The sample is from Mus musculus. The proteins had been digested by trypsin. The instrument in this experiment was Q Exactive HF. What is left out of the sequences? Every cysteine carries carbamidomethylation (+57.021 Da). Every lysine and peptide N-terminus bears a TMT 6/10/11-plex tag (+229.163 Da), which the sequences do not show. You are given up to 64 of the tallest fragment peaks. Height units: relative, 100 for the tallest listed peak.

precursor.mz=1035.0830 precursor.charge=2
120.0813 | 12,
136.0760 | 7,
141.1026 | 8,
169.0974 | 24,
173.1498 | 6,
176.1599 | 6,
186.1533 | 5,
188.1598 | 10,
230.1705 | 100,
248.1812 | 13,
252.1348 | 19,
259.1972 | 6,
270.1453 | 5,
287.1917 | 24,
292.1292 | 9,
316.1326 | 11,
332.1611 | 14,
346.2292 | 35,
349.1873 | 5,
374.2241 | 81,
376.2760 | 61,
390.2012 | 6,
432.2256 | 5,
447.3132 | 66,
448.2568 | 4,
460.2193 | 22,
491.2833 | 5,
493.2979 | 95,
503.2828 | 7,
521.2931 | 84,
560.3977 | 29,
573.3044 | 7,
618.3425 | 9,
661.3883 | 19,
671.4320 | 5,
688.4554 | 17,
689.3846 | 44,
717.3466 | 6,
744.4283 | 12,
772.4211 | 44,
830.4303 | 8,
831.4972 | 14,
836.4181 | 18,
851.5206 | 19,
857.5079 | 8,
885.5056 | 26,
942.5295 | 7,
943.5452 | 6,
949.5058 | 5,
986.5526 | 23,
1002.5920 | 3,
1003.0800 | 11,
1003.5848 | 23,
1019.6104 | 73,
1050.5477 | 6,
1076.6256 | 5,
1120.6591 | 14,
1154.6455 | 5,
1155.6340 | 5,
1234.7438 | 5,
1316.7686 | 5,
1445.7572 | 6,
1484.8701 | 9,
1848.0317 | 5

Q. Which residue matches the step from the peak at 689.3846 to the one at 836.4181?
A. Observed 147.0335, residue mass 147.0354, matched to methionine (M) with oxidation.

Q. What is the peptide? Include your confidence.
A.
1) GSFPAM[Oxidation]ITPAYQIAK	0.99

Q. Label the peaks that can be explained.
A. 376.2760 [y1 +K], 447.3132 [y2 +A], 560.3977 [y3 +I], 688.4554 [y4 +Q], 851.5206 [y5 +Y], 1019.6104 [y7 +PA], 1120.6591 [y8 +T], 287.1917 [b1 +G], 374.2241 [b2 +S], 521.2931 [b3 +F], 618.3425 [b4 +P], 689.3846 [b5 +A], 836.4181 [b6 +M[Oxidation]], 949.5058 [b7 +I], 1050.5477 [b8 +T], 671.4320 [y4-NH3], 1002.5920 [y7-NH3], 1484.8701 [y12-CH4SO], 503.2828 [b3-H2O], 772.4211 [b6-CH4SO], 885.5056 [b7-CH4SO], 986.5526 [b8-CH4SO], 1154.6455 [b10-CH4SO], 1445.7572 [b12-CH4SO], 259.1972 [a1], 346.2292 [a2], 493.2979 [a3], 661.3883 [a5], 1003.0800 [prec-CH4SO²⁺], 141.1026 [internal PA-CO], 169.0974 [internal PA], 252.1348 [internal TPA-H2O], 270.1453 [internal TPA], 292.1292 [internal YQ], 316.1326 [internal PAM[Oxidation]], 332.1611 [internal SFP], 460.2193 [internal PAYQ], 573.3044 [internal PAYQI], 120.0813 [imm(F)], 136.0760 [imm(Y)], 230.1705 [intact tag], 1003.5848 [prec-CH4SO²⁺ isotope]

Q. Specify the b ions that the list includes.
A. b1, b2, b3, b4, b5, b6, b7 and b8.

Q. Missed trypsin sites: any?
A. There are none.

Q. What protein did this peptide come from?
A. Nebulin-related-anchoring protein (Nrap, Q80XB4), residues 237 to 251.